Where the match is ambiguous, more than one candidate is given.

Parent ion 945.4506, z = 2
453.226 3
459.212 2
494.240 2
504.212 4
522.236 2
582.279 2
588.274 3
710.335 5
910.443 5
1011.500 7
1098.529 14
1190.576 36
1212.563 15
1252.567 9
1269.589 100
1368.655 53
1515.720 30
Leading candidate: MAATFVGNSTSIQEMFR
Certainty: very high
Competing matches: none
Matched intensity: 84% | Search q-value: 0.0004 | Precursor neutral mass: 1888.887 Da
Peak annotations:
453.226 3 y3
459.212 2 none
494.240 2 a5
504.212 4 none
522.236 2 b5
582.279 2 none
588.274 3 none
710.335 5 y5
910.443 5 y7
1011.500 7 y8
1098.529 14 y9
1190.576 36 none
1212.563 15 y10
1252.567 9 y11-NH3
1269.589 100 y11
1368.655 53 y12
1515.720 30 y13

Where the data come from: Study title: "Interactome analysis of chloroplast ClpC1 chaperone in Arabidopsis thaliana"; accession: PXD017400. The material is from Arabidopsis thaliana. Sample conditions: material: rosette leaf, StrepTactin affinity eluate. Cleavage enzyme: trypsin. Run on Q Exactive.